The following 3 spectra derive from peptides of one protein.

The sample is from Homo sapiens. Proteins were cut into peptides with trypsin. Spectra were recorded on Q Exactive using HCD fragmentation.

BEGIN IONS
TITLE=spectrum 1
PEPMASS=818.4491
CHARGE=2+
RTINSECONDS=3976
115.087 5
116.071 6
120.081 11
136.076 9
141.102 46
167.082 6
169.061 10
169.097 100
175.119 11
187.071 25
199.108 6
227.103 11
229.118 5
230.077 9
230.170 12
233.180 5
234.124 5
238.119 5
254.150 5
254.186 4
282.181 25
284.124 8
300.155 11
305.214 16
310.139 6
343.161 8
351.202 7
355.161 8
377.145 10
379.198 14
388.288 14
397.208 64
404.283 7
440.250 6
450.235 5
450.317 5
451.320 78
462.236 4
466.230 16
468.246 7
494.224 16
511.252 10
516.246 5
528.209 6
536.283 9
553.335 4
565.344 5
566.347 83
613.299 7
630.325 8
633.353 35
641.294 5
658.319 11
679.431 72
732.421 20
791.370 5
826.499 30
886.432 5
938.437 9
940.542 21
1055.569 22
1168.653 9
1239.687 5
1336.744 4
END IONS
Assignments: y1 +K[TMTpro] (451.32); y2 +D (566.35); y3 +L (679.43); y4 +F (826.50); y5 +N (940.54); y6 +D (1055.57); y7 +L (1168.65); y8 +A (1239.69); y9 +P (1336.74); b2 +EG (187.07); b3 +I (300.16); b4 +P (397.21); b5 +A (468.25); b2-H2O (169.06); b4-H2O (379.20); b5-H2O (450.24); a5 (440.25); internal PA-CO (141.10); internal PA (169.10); internal LD (229.12); internal DN (230.08); internal IPA (282.18); internal LDN (343.16); internal DNF (377.15); internal PALDN (511.25); internal PALDNF (658.32); immonium F (120.08); tag ion (305.21)
Leading candidate: EGIPALDNFLDK[TMTpro], 99%

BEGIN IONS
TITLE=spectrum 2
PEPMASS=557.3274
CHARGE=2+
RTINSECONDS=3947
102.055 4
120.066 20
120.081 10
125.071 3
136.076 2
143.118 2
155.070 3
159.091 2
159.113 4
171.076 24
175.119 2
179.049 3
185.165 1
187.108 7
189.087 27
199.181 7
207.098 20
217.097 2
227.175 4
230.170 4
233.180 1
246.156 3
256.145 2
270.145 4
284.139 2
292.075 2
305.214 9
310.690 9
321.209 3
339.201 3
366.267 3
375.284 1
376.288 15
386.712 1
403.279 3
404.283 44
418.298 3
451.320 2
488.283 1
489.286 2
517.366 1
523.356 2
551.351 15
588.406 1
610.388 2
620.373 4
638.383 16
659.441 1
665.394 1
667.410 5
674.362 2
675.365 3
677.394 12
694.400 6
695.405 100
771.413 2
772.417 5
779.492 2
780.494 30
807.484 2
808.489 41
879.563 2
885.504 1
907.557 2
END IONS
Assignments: y1 +T (120.07); y2 +S (207.10); b1 +[TMTpro]-V (404.28); b2 +F (551.35); b3 +S (638.38); b4 +G (695.41); b5 +L (808.49); b6 +V (907.56); y1-H2O (102.06); y2-H2O (189.09); b3-H2O (620.37); b4-H2O (677.39); a1 (376.29); a2 (523.36); a3 (610.39); a4 (667.41); a5 (780.49); a6 (879.56); internal VS-CO (159.11); internal VS (187.11); immonium F (120.08); tag ion (305.21)
Leading candidate: [TMTpro]-VFSGLVST, 99%

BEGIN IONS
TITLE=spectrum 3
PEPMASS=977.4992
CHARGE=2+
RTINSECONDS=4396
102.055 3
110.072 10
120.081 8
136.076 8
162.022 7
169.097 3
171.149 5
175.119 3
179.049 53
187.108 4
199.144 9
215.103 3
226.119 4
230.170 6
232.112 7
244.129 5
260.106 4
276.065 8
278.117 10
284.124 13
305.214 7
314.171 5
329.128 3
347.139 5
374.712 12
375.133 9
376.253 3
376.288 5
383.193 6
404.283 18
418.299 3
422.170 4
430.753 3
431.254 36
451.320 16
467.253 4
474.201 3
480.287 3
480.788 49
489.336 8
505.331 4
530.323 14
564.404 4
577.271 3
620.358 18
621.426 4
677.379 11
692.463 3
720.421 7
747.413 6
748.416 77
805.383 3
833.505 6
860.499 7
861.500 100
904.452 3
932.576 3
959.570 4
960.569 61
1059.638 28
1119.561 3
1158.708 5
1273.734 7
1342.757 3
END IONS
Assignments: y1 +C[Carbamidomethyl] (179.05); y2 +V (278.12); y4 +SG (422.17); b1 +[TMTpro]-V (404.28); b2 +T (505.33); b3 +D (620.36); b4 +G (677.38); b5 +A (748.42); b6 +L (861.50); b7 +V (960.57); b8 +V (1059.64); b9 +V (1158.71); b10 +D (1273.73); y2-H2O (260.11); a1 (376.29); a5 (720.42); a6 (833.51); a7 (932.58); internal VS-H2O (169.10); internal VV-CO (171.15); internal VS (187.11); internal VV (199.14); internal VD (215.10); internal VSG-H2O (226.12); internal VSG (244.13); internal DC[Carbamidomethyl] (276.07); internal VVD (314.17); internal C[Carbamidomethyl]VS-H2O (329.13); internal C[Carbamidomethyl]VS (347.14); internal VDC[Carbamidomethyl] (375.13); internal VVDC[Carbamidomethyl] (474.20); tag ion (305.21)
Leading candidate: [TMTpro]-VTDGALVVVDC[Carbamidomethyl]VSGVC[Carbamidomethyl], 99%

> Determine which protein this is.
Elongation factor 2 (EEF2, P13639).

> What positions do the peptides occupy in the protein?
VTDGALVVVDCVSGVC (121-136), VFSGLVST (416-423), EGIPALDNFLDK (846-857).

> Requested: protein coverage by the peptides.
Of 858 residues, they cover 36 (4%).